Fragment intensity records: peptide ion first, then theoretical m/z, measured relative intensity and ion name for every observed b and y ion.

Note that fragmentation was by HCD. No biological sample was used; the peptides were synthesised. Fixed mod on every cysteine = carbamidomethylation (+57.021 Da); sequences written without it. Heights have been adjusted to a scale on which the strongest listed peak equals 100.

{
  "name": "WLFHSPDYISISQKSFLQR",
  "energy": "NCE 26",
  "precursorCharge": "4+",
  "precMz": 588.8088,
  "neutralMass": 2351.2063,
  "ms2": [[175.119, 4, "y1"], [300.171, 2, "b2"], [416.262, 2, "y3"], [442.208, 1, "b7++"], [497.277, 29, "y8++"], [523.740, 6, "b8++"], [553.819, 15, "y9++"], [561.302, 15, "y14+++"], [563.330, 5, "y4"], [590.312, 2, "y15+++"], [597.336, 100, "y10++"], [635.999, 8, "y16+++"], [650.362, 13, "y5"], [653.878, 23, "y11++"], [671.330, 5, "b5"], [685.022, 26, "y17+++"], [722.716, 20, "y18+++"], [735.409, 10, "y12++"], [778.457, 2, "y6"], [792.923, 5, "y13++"], [841.449, 13, "y14++"], [883.410, 6, "b7"], [884.965, 12, "y15++"], [993.548, 2, "y8"], [1046.473, 15, "b8"]]
}

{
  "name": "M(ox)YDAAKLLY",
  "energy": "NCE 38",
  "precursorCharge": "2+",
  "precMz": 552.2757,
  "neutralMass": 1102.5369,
  "ms2": [[182.081, 100, "y1"], [295.165, 44, "y2"], [311.106, 55, "b2"], [408.249, 2, "y3"], [426.133, 65, "b3"], [497.170, 45, "b4"], [536.344, 19, "y4"], [568.207, 34, "b5"], [607.381, 10, "y5"], [678.419, 6, "y6"], [696.302, 8, "b6"], [793.445, 5, "y7"], [809.386, 19, "b7"], [922.470, 1, "b8"], [956.509, 2, "y8"]]
}

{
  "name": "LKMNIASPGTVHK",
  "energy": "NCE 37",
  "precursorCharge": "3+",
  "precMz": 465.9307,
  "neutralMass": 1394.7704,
  "ms2": [[147.113, 26, "y1"], [242.186, 8, "b2"], [284.172, 100, "y2"], [319.685, 48, "y6++"], [373.227, 8, "b3"], [383.240, 9, "y3"], [484.288, 8, "y4"], [487.270, 39, "b4"], [541.309, 54, "y5"], [600.354, 35, "b5"], [638.362, 87, "y6"], [725.394, 29, "y7"], [796.431, 9, "y8"]]
}

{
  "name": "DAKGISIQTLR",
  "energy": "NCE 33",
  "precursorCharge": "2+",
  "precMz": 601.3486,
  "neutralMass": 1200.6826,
  "ms2": [[175.119, 12, "y1"], [187.071, 5, "b2"], [288.203, 2, "y2"], [315.166, 5, "b3"], [372.188, 22, "b4"], [389.251, 3, "y3"], [485.272, 12, "b5"], [508.317, 45, "y9++"], [517.309, 9, "y4"], [543.835, 19, "y10++"], [572.304, 1, "b6"], [630.393, 9, "y5"], [717.425, 58, "y6"], [830.509, 19, "y7"], [887.531, 100, "y8"], [1015.626, 5, "y9"]]
}

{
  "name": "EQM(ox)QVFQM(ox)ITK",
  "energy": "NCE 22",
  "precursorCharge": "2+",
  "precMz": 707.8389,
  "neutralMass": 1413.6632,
  "ms2": [[147.113, 15, "y1"], [248.160, 22, "y2"], [258.108, 14, "b2"], [361.245, 13, "y3"], [405.144, 9, "b3"], [508.280, 15, "y4"], [579.288, 43, "y9++"], [632.271, 8, "b5"], [636.339, 32, "y5"], [643.318, 12, "y10++"], [783.407, 100, "y6"], [882.475, 30, "y7"], [1010.534, 21, "y8"], [1157.569, 12, "y9"]]
}

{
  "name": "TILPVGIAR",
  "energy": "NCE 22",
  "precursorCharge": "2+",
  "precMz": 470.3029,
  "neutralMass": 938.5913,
  "ms2": [[175.119, 1, "y1"], [215.139, 72, "b2"], [246.156, 1, "y2"], [258.169, 1, "y5++"], [306.695, 37, "y6++"], [328.223, 28, "b3"], [359.240, 1, "y3"], [363.237, 57, "y7++"], [416.262, 4, "y4"], [419.779, 1, "y8++"], [425.276, 1, "b4"], [515.330, 3, "y5"], [524.344, 1, "b5"], [581.366, 1, "b6"], [612.383, 100, "y6"], [694.450, 1, "b7"], [725.467, 48, "y7"], [838.551, 1, "y8"]]
}

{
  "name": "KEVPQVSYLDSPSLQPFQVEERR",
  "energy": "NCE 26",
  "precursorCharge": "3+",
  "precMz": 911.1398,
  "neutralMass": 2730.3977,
  "ms2": [[166.114, 1, "y2++"], [175.119, 3, "y1"], [230.635, 1, "y3++"], [258.145, 7, "b2"], [331.220, 5, "y2"], [357.213, 57, "b3"], [454.266, 1, "b4"], [460.263, 2, "y3"], [530.780, 5, "y8++"], [582.325, 3, "b5"], [594.810, 1, "y9++"], [681.393, 7, "b6"], [688.374, 1, "y5"], [694.868, 1, "y11++"], [743.394, 5, "y12++"], [768.425, 2, "b7"], [786.910, 47, "y13++"], [836.433, 1, "b15++"], [844.424, 6, "y14++"], [900.966, 7, "y15++"], [931.488, 1, "b8"], [982.497, 8, "y16++"], [1026.013, 20, "y17++"], [1044.572, 2, "b9"], [1060.553, 2, "y8"], [1075.547, 11, "y18++"], [1139.577, 4, "y19++"], [1159.599, 5, "b10"], [1188.103, 82, "y20++"], [1188.612, 100, "y9"], [1237.637, 9, "y21++"], [1302.159, 6, "y22++"]]
}

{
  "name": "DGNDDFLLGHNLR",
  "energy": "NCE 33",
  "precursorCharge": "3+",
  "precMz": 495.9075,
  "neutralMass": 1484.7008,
  "ms2": [[173.056, 16, "b2"], [175.119, 13, "y1"], [270.156, 15, "y4++"], [287.099, 6, "b3"], [288.203, 8, "y2"], [298.667, 20, "y5++"], [355.209, 30, "y6++"], [402.126, 4, "b4"], [402.246, 19, "y3"], [411.751, 17, "y7++"], [485.285, 13, "y8++"], [517.153, 1, "b5"], [539.305, 19, "y4"], [542.799, 8, "y9++"], [596.326, 100, "y5"], [600.312, 11, "y10++"], [657.333, 3, "y11++"], [664.221, 2, "b6"], [685.844, 5, "y12++"], [709.410, 66, "y6"], [822.494, 21, "y7"], [969.563, 5, "y8"], [1084.590, 1, "y9"]]
}

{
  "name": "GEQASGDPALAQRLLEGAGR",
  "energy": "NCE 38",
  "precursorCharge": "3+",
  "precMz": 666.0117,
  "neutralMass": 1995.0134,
  "ms2": [[175.119, 3, "y1"], [187.071, 9, "b2"], [232.140, 1, "y2"], [303.178, 1, "y3"], [315.130, 7, "b3"], [360.199, 8, "y4"], [386.167, 1, "b4"], [436.259, 1, "y8++"], [473.199, 1, "b5"], [489.242, 2, "y5"], [500.288, 1, "y9++"], [535.807, 4, "y10++"], [592.349, 4, "y11++"], [602.326, 3, "y6"], [627.867, 3, "y12++"], [676.394, 100, "y13++"], [715.410, 3, "y7"], [733.907, 2, "y14++"], [762.418, 5, "y15++"], [805.934, 14, "y16++"], [841.453, 12, "y17++"], [905.482, 1, "y18++"], [1070.607, 1, "y10"]]
}

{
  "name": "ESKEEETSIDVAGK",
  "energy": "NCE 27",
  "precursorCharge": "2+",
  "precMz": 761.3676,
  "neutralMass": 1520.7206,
  "ms2": [[147.113, 12, "y1"], [204.134, 43, "y2"], [275.171, 58, "y3"], [345.177, 13, "b3"], [374.240, 48, "y4"], [474.219, 29, "b4"], [489.267, 30, "y5"], [574.751, 7, "b10++"], [602.351, 11, "y6"], [603.262, 21, "b5"], [624.286, 2, "b11++"], [653.330, 100, "y12++"], [689.383, 36, "y7"], [696.846, 78, "y13++"], [732.305, 16, "b6"], [790.430, 55, "y8"], [833.352, 8, "b7"], [919.473, 47, "y9"], [1033.468, 8, "b9"], [1048.516, 78, "y10"], [1148.495, 26, "b10"], [1177.558, 72, "y11"], [1247.564, 14, "b11"], [1318.601, 15, "b12"], [1375.622, 5, "b13"]]
}